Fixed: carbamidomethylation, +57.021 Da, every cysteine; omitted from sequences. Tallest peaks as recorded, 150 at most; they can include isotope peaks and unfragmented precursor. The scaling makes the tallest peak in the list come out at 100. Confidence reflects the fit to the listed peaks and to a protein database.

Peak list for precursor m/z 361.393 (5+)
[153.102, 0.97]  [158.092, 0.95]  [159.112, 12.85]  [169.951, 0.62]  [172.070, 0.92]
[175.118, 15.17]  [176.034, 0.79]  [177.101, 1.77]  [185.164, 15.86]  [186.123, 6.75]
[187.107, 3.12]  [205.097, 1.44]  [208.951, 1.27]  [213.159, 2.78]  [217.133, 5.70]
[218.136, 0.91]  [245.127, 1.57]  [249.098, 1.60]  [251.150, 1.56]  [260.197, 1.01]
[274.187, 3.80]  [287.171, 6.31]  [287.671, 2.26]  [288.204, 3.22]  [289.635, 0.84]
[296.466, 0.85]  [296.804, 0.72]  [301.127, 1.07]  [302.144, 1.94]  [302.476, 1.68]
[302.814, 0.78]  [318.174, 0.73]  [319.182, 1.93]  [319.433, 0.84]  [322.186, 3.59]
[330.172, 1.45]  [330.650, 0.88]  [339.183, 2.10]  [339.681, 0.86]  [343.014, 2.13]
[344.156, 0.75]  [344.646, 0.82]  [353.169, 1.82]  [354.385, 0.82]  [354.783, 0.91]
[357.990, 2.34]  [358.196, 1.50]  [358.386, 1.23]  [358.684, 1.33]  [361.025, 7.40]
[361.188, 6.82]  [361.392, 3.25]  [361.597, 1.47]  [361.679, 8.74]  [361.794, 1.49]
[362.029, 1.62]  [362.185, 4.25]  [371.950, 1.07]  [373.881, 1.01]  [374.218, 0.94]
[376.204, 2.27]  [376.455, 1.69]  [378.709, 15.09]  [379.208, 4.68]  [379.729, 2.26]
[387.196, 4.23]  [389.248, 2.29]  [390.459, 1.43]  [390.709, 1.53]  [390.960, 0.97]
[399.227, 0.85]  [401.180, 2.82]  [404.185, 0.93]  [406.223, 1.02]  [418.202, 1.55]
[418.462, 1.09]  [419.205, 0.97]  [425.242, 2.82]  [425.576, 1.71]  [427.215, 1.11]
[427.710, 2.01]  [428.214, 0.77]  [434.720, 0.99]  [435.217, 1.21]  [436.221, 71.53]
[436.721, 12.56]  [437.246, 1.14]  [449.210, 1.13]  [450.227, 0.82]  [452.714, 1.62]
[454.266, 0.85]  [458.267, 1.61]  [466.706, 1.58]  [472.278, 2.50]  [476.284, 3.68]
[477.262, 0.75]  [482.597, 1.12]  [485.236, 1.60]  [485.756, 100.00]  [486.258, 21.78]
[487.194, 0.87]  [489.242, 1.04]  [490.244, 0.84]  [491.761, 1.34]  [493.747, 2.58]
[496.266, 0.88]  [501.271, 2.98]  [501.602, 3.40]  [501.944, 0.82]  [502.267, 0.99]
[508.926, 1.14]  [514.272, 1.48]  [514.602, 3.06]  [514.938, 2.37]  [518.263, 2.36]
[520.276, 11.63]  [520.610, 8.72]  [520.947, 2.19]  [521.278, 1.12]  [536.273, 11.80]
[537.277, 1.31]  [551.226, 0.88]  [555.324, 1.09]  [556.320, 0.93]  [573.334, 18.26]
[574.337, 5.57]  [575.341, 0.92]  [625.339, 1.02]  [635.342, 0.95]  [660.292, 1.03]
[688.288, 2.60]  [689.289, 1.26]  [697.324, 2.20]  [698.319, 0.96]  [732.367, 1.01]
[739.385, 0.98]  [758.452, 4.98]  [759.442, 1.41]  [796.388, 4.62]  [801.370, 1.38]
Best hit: PFGGGNHQHIGKPSTIR
Posterior probability: 0.99
Modified residues: none; Chemical formula: C79H123N27O22; Theoretical neutral mass: 1801.9336 Da; Cleavages seen: 10 of 16; Neutral mass: 1801.929 Da; Peptide ends: one end was not made by the enzyme; Order not fixed by the main ion series: P1-F2, G4-N6, H7-H9, G11-K12
Ions assigned:
mz,ion
175.118,y1+
288.204,y2+
389.248,y3+
476.284,y4+
573.334,y5+
287.171,y5++
758.452,y7+
379.729,y7++
425.242,y11+++
501.271,y14+++
520.276,y15+++
245.127,b2+
302.144,b3+
466.706,b9++
158.092,y1-NH3+
186.123,y3-H2O++
458.267,y4-H2O+
555.324,y5-H2O+
217.133,a2+
357.990,precursor-NH3^5
361.392,precursor^5
172.070,int GGG
379.208,int QHI
218.136,a2+ isotope
287.671,y5++ isotope
425.576,y11+++ isotope
501.602,y14+++ isotope
520.610,y15+++ isotope
520.947,y15+++ 2nd isotope
521.278,y15+++ 3rd isotope
574.337,y5+ isotope
575.341,y5+ 2nd isotope

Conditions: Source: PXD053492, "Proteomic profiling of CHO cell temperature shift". The analysed material came from Cricetulus griseus. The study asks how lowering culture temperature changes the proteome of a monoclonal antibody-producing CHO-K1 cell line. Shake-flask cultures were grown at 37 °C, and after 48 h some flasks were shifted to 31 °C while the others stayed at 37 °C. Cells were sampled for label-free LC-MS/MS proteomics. The sample: strain: CHO-K1 (monoclonal antibody producing); material: cells; medium: SFM-II; treatment: 37 °C (no shift). Protease: trypsin. Recorded with HCD fragmentation (instrument: Orbitrap Eclipse).